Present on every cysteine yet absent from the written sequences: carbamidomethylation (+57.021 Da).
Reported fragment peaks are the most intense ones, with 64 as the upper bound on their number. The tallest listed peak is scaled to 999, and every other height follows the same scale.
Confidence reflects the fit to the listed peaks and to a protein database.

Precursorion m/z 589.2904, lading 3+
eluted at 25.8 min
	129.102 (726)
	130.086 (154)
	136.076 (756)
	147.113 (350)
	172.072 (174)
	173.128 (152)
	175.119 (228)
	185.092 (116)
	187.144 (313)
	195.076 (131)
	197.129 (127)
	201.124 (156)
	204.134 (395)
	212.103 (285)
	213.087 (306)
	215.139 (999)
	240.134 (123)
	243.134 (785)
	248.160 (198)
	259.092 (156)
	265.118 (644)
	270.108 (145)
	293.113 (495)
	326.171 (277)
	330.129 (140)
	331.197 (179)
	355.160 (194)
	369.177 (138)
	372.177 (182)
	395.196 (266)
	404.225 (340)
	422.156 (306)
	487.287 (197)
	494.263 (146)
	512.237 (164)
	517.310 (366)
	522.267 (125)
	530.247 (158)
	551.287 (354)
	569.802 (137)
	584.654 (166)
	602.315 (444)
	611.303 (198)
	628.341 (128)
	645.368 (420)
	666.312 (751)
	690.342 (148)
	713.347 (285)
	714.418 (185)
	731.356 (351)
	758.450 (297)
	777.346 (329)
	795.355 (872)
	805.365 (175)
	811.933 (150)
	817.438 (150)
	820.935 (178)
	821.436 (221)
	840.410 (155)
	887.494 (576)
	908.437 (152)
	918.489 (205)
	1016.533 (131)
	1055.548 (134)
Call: LEQ(deam)ASVQTIEN(deam)GVM(ox)TK
Reliability: 99%
Elemental formula: C73H124N18O30S | Theoretical neutral mass: 1764.8451 Da | Error: +2.4 ppm | Bond coverage: 11 of 15 | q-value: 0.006 | Protein match: Isocitrate dehydrogenase [NADP] (Cthe_0285, A3DC45) | Species: Acetivibrio thermocellus | Precursor neutral mass: 1764.849 Da | Order taken from the database: L1-E2, A4-S5, V6-T8
Annotated peaks:
129.10	y1-H2O
130.09	y1-NH3
147.11	y1
215.14	a2
243.13	b2
248.16	y2
330.13	int(EQ(deam)A)
331.20	y3-CH4SO
372.18	b3
395.20	y3
487.29	y5-CH4SO
494.26	y4
512.24	b5-H2O
530.25	b5
551.29	y5
602.32	y6-CH4SO
611.30	b6-H2O
666.31	y6
731.36	y7-CH4SO
777.35	y7-H2O
795.36	y7
840.41	b8-H2O
908.44	y8

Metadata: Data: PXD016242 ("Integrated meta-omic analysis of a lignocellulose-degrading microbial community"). Experimental condition: organism: SEM1b microbial consortium (Ruminiclostridium thermocellum, Coprothermobacter proteolyticus, Methanothermobacter thermautotrophicus and others); material: cells from culture; medium: spruce cellulose medium; time: 23 h. Protease used: trypsin. Mass spectrometer: Q Exactive. Fragmentation method: HCD.